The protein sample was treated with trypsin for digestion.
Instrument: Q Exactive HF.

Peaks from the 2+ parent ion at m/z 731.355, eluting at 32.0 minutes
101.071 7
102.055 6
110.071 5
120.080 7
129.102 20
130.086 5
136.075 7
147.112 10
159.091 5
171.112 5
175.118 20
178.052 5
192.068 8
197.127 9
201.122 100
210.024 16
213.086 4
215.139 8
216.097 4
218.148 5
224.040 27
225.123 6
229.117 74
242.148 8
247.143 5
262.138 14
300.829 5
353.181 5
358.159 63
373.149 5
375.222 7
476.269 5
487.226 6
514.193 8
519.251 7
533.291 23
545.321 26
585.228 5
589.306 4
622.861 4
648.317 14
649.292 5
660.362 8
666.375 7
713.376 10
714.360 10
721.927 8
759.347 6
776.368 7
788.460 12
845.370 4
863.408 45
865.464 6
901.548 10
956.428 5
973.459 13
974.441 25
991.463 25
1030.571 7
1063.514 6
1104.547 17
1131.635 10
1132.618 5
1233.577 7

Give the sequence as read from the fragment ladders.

Neutral mass 1460.695 Da (precursor m/z 731.355, 2+).

For the y series, read from the C-terminus and start from water plus a proton (19.018):
y1 147.112: +128.094 = K
y2 262.138: +115.026 = D
y3 375.222: +113.084 = L/I
y4 476.269: +101.047 = T
y5 533.291: +57.022 = G
y6 648.317: +115.026 = D
y7 776.368: +128.051 = Q
y8 863.408: +87.040 = S
y9 991.463: +128.055 = Q
y10 1104.547: +113.084 = L/I
The whole peptide (MH+) lies 357.16 above the last y ion, matching a gap, left open

Take a proton (1.007) as the start and read the b series from the N-terminus:
b2 229.117: +228.110 = a gap, perhaps D + L/I, or E + V, or M + P
b3 358.159: +129.042 = E

Together the steps give [gap 228.110]ELQSQDGTLDK, with each open stretch written as its mass. Each L may be isoleucine.

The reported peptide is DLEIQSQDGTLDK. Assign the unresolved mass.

228.110 = DL (calculated 228.111)
Whole peptide: calculated 1460.699 Da, measured 1460.695.

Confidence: high
Fragment assignments: 201.122 -> a2, 229.117 -> b2, 358.159 -> b3, 863.408 -> y8, 974.441 -> y9-NH3, 991.463 -> y9, 533.291 -> y5, 129.102 -> y1-H2O, 1104.547 -> y10, 262.138 -> y2, 648.317 -> y6, 973.459 -> y9-H2O, 147.112 -> y1, 197.127 -> internal TL-H2O, 242.148 -> internal IQ, 215.139 -> internal TL, 375.222 -> y3, 101.071 -> imm. Q, 776.368 -> y7, 102.055 -> imm. E, 759.347 -> y7-NH3, 487.226 -> y9-H2O 2+, 130.086 -> y1-NH3, 476.269 -> y4, 216.097 -> internal QS
Probably mixed in: KSLTEIKDVLASR [z=2] - 175.118 -> y1, 660.362 -> y6, 788.460 -> y7, 901.548 -> y8, 1131.635 -> y10